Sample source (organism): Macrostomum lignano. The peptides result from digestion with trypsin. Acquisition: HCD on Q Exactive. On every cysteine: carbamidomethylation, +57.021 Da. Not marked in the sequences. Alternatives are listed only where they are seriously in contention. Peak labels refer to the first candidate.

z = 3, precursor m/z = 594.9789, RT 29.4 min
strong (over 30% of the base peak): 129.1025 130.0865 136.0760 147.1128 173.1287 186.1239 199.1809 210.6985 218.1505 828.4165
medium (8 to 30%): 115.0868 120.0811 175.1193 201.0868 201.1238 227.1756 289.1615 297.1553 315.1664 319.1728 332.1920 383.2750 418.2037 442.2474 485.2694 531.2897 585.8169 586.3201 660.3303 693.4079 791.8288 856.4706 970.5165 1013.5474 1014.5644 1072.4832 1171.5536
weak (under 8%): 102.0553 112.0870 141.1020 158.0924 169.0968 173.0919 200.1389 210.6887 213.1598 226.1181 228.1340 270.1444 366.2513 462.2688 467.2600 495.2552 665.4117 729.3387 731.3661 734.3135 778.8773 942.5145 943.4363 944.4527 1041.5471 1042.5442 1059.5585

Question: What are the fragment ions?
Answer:
E immonium	102.0553
R-17 immonium	112.0870
y1-17	158.0924
y1	175.1193
a2	199.1809
b2	227.1756
y2	289.1615
int(EGK-18)	297.1553
int(EGK)	315.1664
y3	418.2037
y4	531.2897
y5	660.3303
y6	731.3661
y14^2	778.8773
y7	828.4165
y8	943.4363
y9	1072.4832
y10	1171.5536

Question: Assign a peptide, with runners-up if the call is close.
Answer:
1. LIAEGKVEDPAEIENR, probability 0.99

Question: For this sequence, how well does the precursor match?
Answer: Calculation gives m/z 594.9793, hence an error of -0.6 ppm.

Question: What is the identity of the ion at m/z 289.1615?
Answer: At m/z 289.1615 the ion is y2, which denotes the last 2 residues (NR), charge 1+.

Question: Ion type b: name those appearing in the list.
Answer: b2.

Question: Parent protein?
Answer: SH3 domain-containing protein (BOX15_Mlig018154g1, A0A267GU25), residues 1777 to 1792; it is shared, with other genes numbering 2.